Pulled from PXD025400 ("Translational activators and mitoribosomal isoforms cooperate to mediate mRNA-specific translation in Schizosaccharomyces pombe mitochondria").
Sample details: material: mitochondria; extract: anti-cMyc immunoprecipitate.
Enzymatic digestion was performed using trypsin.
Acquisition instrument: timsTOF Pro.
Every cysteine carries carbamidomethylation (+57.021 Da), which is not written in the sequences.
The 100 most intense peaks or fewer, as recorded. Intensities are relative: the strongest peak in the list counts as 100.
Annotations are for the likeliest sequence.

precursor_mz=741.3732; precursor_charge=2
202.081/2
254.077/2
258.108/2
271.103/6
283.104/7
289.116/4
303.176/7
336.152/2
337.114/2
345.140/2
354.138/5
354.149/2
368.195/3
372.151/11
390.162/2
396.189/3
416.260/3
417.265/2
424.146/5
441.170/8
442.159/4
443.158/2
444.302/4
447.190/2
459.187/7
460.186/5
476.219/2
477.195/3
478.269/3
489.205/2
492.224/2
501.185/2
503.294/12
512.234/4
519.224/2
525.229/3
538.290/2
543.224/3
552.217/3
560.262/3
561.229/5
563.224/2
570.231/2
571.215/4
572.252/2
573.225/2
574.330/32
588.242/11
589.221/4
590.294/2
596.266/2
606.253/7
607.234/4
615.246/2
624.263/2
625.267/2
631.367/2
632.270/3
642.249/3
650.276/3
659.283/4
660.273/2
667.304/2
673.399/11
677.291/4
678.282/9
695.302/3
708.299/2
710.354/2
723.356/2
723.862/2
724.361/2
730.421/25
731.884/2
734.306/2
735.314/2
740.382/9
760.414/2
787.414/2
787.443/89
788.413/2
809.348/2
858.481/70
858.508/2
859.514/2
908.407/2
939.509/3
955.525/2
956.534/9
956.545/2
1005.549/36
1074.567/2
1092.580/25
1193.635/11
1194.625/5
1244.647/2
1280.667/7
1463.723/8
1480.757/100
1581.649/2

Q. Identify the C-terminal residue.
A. Arginine [R].

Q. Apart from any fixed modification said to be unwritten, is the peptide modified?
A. No, none.

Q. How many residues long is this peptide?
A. Number of residues: 16.

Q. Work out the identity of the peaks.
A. 303.176 -> y(3), 416.260 -> y(4), 503.294 -> y(5), 574.330 -> y(6), 673.399 -> y(7), 730.421 -> y(8), 787.443 -> y(9), 858.481 -> y(10), 1005.549 -> y(11), 1092.580 -> y(12), 1193.635 -> y(13), 1280.667 -> y(14), 202.081 -> b(2), 289.116 -> b(3), 390.162 -> b(4), 477.195 -> b(5), 624.263 -> b(6), 695.302 -> b(7), 809.348 -> b(9), 908.407 -> b(10), 1074.567 -> y(12)-H2O, 271.103 -> b(3)-H2O, 372.151 -> b(4)-H2O, 459.187 -> b(5)-H2O, 606.253 -> b(6)-H2O, 607.234 -> b(6)-NH3, 677.291 -> b(7)-H2O, 678.282 -> b(7)-NH3, 734.306 -> b(8)-H2O, 596.266 -> a(6), 667.304 -> a(7), 735.314 -> b(8)-H2O 13C

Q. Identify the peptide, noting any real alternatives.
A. SNSTSFAGGVASIAGR
Est. probability: 99%

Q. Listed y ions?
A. y3, y4, y5, y6, y7, y8, y9, y10, y11, y12, y13 and y14.

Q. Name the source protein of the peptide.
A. Glycerol dehydrogenase 1 (gld1, O13702), residues 246 to 261.

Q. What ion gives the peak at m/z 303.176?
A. Ion y(3) is the peak at m/z 303.176: the last 3 residues (AGR), charge 1+.